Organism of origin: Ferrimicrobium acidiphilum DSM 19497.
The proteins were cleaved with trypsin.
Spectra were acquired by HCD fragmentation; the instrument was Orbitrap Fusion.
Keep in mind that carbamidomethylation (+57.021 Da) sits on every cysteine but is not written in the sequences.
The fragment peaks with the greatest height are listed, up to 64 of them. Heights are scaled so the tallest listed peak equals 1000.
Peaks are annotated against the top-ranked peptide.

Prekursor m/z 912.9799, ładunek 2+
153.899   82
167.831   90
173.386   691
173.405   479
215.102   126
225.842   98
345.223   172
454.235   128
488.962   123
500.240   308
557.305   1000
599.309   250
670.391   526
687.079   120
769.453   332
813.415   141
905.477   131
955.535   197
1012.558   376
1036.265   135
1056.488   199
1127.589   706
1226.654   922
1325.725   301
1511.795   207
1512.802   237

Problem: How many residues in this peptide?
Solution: Residues: 17.

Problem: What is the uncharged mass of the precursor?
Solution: The calculation (m/z − 1.00728) × 2 returns 1823.945 Da.

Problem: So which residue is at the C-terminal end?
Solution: The residue is arginine (R).

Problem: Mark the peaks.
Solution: y3+ 345.223, y5+ 557.305, y6+ 670.391, y7+ 769.453, y8+ 955.535, y9+ 1012.558, y10+ 1127.589, y11+ 1226.654, y12+ 1325.725, y14+ 1511.795, b2+ 215.102, b5+ 500.240, b6+ 599.309, b8+ 813.415, b10+ 1056.488, y14+ M+1 1512.802

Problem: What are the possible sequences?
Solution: DVVGEVVDGWVLPN[Deamidated]GLR 98%

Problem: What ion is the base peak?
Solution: m/z 557.305, ion y5+, the last 5 residues (PNGLR), charge 1+.

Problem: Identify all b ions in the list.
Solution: b2, b5, b6, b8 and b10.